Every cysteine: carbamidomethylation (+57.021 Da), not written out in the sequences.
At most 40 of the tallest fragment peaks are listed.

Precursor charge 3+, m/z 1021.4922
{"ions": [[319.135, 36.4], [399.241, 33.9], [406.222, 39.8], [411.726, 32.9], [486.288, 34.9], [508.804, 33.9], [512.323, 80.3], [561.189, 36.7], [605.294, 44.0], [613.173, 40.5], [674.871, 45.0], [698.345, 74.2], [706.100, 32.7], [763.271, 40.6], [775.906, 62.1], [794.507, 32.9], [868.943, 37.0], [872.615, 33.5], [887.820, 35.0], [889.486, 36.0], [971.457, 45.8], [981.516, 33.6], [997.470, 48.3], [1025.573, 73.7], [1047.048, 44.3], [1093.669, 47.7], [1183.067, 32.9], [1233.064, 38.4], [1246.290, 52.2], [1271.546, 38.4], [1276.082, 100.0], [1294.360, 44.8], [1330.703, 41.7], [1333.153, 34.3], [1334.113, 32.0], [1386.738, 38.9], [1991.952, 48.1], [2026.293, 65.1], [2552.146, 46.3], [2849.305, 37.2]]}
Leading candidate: VLWLADCDVSDSSCSSLAATLLAN(deam)HSLR 55%; or none of these 45%
Assigned peaks: 399.241 b3 | 406.222 y7(2+) | 512.323 b4 | 698.345 y6 | 1025.573 y9 | 1276.082 y24(2+)

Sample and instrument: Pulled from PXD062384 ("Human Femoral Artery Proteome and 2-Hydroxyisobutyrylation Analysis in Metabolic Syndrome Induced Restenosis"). The sample was taken from Homo sapiens. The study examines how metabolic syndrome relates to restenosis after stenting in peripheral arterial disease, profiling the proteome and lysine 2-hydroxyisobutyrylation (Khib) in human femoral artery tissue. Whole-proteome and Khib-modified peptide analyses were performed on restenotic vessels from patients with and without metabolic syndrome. The enzyme used for digestion was trypsin. The data come from timsTOF Pro. These are deconvoluted peaks, so an ion of higher charge, the precursor included, can appear at its 1+ m/z.